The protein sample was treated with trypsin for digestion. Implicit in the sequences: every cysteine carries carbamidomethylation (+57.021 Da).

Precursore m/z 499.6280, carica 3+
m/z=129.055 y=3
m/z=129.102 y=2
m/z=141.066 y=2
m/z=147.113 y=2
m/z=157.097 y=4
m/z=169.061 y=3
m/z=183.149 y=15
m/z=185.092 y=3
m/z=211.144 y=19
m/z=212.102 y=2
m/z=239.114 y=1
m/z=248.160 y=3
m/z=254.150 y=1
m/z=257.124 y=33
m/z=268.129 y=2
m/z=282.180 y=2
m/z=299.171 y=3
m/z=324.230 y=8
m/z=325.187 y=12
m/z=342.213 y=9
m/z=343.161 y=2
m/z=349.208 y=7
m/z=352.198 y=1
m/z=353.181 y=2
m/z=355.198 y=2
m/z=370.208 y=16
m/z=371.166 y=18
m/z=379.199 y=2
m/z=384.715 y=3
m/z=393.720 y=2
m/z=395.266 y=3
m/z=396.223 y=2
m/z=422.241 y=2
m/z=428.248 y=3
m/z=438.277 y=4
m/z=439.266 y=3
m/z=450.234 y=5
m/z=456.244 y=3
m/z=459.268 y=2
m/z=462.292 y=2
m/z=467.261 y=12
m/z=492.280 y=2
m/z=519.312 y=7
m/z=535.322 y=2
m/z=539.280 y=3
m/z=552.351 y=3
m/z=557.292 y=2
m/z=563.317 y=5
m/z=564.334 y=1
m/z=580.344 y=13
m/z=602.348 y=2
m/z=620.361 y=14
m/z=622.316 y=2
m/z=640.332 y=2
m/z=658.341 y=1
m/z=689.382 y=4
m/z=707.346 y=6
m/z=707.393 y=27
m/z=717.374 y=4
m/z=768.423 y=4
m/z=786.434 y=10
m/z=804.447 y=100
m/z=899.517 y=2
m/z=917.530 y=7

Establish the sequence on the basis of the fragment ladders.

With a charge of 3+, the precursor at m/z 499.6280 amounts to 1495.862 Da as a neutral molecule.

Reading the y ions from the C-terminus, with water plus a proton (19.018) as the start:
y1 147.113: +128.095 = K
y2 248.160: +101.047 = T
y3 349.208: +101.048 = T
y4 462.292: +113.084 = L/I
y5 519.312: +57.020 = G
y6 620.361: +101.049 = T
y7 707.393: +87.032 = S
y8 804.447: +97.054 = P
y9 917.530: +113.083 = L/I
Spacing between the final y ion and MH+: 579.34 = an unresolved gap

b ladder from the N-terminus, baseline proton = 1.007:
b? 257.124: +256.117 = possibly Q + Q
b? 370.208: +113.084 = L/I
b? 467.261: +97.053 = P
b? 580.344: +113.083 = L/I

Partial sequence: (256.117 Da)LPLLPSTGLTTK. Leu and Ile weigh the same, so both are written L.

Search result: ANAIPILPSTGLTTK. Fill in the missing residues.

- ANA: calculated 256.117, observed 256.117
The whole peptide comes to 1495.861 Da, against 1495.862 measured.

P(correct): 0.99
Fragment annotation: 804.45 = y8, 257.12 = b3, 707.39 = y7, 211.14 = internal-IP, 370.21 = b4, 183.15 = internal-IP-CO, 620.36 = y6, 580.34 = b6, 467.26 = b5, 786.43 = y8-H2O, 342.21 = a4, 324.23 = internal-IPI, 917.53 = y9, 519.31 = y5, 349.21 = y3, 450.23 = b5-NH3, 563.32 = b6-NH3, 689.38 = y7-H2O, 157.10 = internal-PS-CO, 248.16 = y2, 185.09 = internal-PS, 552.35 = a6, 169.06 = b2-NH3, 456.24 = internal-PSTGL, 395.27 = internal-AIPI, 299.17 = internal-NAI, 439.27 = a5, 602.35 = y6-H2O, 147.11 = y1, 129.10 = y1-H2O, 899.52 = y9-H2O, 343.16 = internal-PSTG, 282.18 = internal-AIP, 353.18 = b4-NH3, 462.29 = y4, 459.27 = y9++, 396.22 = internal-NAIP, 557.29 = internal-PSTGLT, 393.72 = y8-H2O++, 352.20 = b4-H2O, 564.33 = y11++, 239.11 = b3-H2O